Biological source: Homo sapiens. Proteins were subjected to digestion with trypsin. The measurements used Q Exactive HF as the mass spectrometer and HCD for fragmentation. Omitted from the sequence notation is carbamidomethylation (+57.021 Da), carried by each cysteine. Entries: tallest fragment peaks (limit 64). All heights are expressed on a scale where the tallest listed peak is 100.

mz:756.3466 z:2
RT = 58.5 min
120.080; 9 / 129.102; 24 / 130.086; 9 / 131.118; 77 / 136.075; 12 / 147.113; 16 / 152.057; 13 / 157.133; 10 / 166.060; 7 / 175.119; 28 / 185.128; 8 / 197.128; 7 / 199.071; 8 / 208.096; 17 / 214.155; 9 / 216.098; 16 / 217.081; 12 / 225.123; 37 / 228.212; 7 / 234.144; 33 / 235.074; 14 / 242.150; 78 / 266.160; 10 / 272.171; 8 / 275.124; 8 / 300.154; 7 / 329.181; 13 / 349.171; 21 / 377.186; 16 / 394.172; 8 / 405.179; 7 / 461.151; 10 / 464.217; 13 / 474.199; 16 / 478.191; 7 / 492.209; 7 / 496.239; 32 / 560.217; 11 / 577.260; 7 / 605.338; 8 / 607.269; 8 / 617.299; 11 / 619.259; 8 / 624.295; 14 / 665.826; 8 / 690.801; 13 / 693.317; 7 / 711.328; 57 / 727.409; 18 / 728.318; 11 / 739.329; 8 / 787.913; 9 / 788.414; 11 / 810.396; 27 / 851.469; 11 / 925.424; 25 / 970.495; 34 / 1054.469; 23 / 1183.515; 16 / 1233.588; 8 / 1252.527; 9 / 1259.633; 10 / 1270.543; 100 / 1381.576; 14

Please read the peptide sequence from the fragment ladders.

The uncharged mass of the precursor at m/z 756.3466 (2+) is 1510.679 Da.

The y ladder begins at 19.018 (water plus a proton) and is read from the C-terminus:
y1 147.113: +128.095 = K
y2 234.144: +87.031 = S
y3 349.171: +115.027 = D
y4 496.239: +147.068 = F
y5 624.295: +128.056 = Q
y6 711.328: +87.033 = S
y7 810.396: +99.068 = V
y8 925.424: +115.028 = D
y9 1054.469: +129.045 = E
y10 1183.515: +129.046 = E
y11 1270.543: +87.028 = S
From the final y ion to the whole peptide (MH+): 241.14 = tentatively L/I + Q, order unknown

Series: b; read from: N-terminus; start: a proton (1.007):
b2 242.150: +241.143 = tentatively L/I + Q, order unknown
b3 329.181: +87.031 = S

So far the sequence reads {241.143}SEEDVSQFDSK, with masses in place of the unread parts.

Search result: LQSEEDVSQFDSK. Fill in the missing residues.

- LQ: calculated 241.143, observed 241.143
The peptide's calculated mass is 1510.679 Da.

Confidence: firm, 99%
Peak labels: 120.080 = immonium F | 129.102 = y1-H2O | 130.086 = y1-NH3 | 147.113 = y1 | 199.071 = internal SE-H2O | 214.155 = a2 | 216.098 = internal QS | 217.081 = internal SE | 225.123 = b2-NH3 | 234.144 = y2 | 242.150 = b2 | 329.181 = b3 | 349.171 = y3 | 461.151 = internal SEED | 478.191 = internal SQFD | 496.239 = y4 | 607.269 = y5-NH3 | 624.295 = y5 | 690.801 = y12-H2O 2+ | 693.317 = y6-H2O | 711.328 = y6 | 810.396 = y7 | 925.424 = y8 | 1054.469 = y9 | 1183.515 = y10 | 1252.527 = y11-H2O | 1270.543 = y11 | 1381.576 = y12-NH3